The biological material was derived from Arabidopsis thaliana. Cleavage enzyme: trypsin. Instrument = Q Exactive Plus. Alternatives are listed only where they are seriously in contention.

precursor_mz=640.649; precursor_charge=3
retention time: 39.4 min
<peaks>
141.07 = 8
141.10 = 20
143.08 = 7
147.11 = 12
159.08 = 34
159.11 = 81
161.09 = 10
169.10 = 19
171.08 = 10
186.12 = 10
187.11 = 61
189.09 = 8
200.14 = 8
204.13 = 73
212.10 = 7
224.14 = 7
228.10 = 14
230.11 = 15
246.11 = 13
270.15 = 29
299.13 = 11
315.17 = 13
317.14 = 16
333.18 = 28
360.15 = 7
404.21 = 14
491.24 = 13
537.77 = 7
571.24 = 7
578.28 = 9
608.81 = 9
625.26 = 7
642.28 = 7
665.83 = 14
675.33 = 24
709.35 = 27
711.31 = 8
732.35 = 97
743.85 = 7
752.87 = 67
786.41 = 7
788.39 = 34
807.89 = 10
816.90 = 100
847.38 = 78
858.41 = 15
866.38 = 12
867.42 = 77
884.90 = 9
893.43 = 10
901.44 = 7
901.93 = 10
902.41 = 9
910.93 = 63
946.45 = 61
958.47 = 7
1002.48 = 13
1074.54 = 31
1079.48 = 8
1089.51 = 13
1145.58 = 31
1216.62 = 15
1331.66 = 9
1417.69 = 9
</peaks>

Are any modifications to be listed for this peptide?
No, nothing to report.

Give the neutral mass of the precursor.
The m/z less the proton mass (1.00728), all multiplied by 3, is 1918.925 Da.

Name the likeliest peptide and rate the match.
VSTGASSNAAKVDGPSSAEGK
Match confidence: 99%
Not ruled out: none in contention

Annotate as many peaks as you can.
141.07	int(TG-H2O)
143.08	int(AA)
147.11	y1
159.08	int(TG)
159.11	a2
161.09	int(ST-CO)
169.10	b2-H2O
171.08	int(ST-H2O)
186.12	y2-H2O
187.11	b2
189.09	int(ST)
200.14	int(AK)
204.13	y2
212.10	int(TGA-H2O)
228.10	int(STG-H2O)
230.11	int(TGA)
246.11	int(STG)
270.15	b3-H2O
315.17	y3-H2O
317.14	int(STGA)
333.18	y3
360.15	int(ASSN)
404.21	y4
491.24	y5
537.77	y11^2
578.28	y6
608.81	y13^2
665.83	y14^2
675.33	y7
709.35	y15^2
732.35	y8
752.87	y16^2
788.39	y17^2
807.89	y18-H2O^2
816.90	y18^2
847.38	y9
858.41	y19-H2O^2
867.42	y19^2
901.93	y20-H2O^2
910.93	y20^2
946.45	y10
1074.54	y11
1145.58	y12
1216.62	y13
1417.69	y15

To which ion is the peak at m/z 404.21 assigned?
m/z 404.21 is due to y4, that is, the last 4 residues (AEGK), charge 1+.

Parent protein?
Biotin carboxyl carrier protein of acetyl-CoA carboxylase 1, chloroplastic (BCCP1, Q42533), residues 67 to 87; the same sequence is also encoded elsewhere (other genes: 2).

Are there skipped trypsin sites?
The missed-cleavage count is 1, with no cut after K11.

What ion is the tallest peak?
The signal at m/z 816.90 corresponds to y18^2, namely the last 18 residues (GASSNAAKVDGPSSAEGK), charge 2+.